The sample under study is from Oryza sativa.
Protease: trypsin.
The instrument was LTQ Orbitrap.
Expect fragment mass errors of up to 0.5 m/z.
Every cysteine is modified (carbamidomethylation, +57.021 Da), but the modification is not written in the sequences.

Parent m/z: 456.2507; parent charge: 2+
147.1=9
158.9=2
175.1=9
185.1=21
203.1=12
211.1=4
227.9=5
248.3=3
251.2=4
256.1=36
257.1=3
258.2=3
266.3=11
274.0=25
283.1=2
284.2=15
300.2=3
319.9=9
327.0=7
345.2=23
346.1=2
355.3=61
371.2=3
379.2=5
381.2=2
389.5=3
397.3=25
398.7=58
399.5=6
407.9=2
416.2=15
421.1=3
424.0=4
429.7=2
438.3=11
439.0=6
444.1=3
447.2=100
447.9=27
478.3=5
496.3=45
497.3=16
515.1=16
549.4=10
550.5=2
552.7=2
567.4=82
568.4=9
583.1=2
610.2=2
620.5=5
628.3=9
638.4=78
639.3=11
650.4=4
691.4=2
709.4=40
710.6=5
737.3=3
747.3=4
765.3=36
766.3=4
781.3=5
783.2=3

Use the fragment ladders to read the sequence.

Converting the precursor at m/z 456.2507 (2+) to neutral mass gives 910.487 Da.

Take water plus a proton (19.018) as the start and read the y series from the C-terminus:
y1 147.1: +128.1 = K/Q
y2 284.2: +137.1 = H
y3 397.3: +113.1 = L/I
y4 496.3: +99.0 = V
y5 567.4: +71.1 = A
y6 638.4: +71.0 = A
y7 709.4: +71.0 = A
Whole peptide (MH+) minus the last y ion: 202.1 = possibly A + M, or D + S, or T + T

b fragments, read from the N-terminus, starting with one proton (1.007):
b2 203.1: +202.1 = possibly A + M, or D + S, or T + T
b3 274.0: +70.9 = A
b4 345.2: +71.2 = A
b5 416.2: +71.0 = A
b6 515.1: +98.9 = V
b7 628.3: +113.2 = L/I
b8 765.3: +137.0 = H
Final b -> MH+ less water: 128.2 = K/Q

The steps fix [gap 202.1]AAAVLH(K/Q), where a mass stands for residues that they leave open. L stands for leucine or isoleucine, which have the same mass.

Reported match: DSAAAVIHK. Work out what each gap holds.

DS weighs 202.059, for the gap of 202.1.
Calculated mass 910.487 Da; observed 910.487 Da.

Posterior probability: 99%
Marked peaks:
147.1	y1 +K
284.2	y2 +H
397.3	y3 +I
496.3	y4 +V
567.4	y5 +A
638.4	y6 +A
319.9	y6++
709.4	y7 +A
355.3	y7++
398.7	y8++ +S
203.1	b2 +DS
274.0	b3 +A
345.2	b4 +A
416.2	b5 +A
515.1	b6 +V
628.3	b7 +I
765.3	b8 +H
379.2	y3-H2O
478.3	y4-H2O
691.4	y7-H2O
185.1	b2-H2O
256.1	b3-H2O
327.0	b4-H2O
610.2	b7-H2O
747.3	b8-H2O
175.1	a2
447.2	parent-H2O++
497.3	y4 isotope
568.4	y5 isotope
639.3	y6 isotope
710.6	y7 isotope
766.3	b8 isotope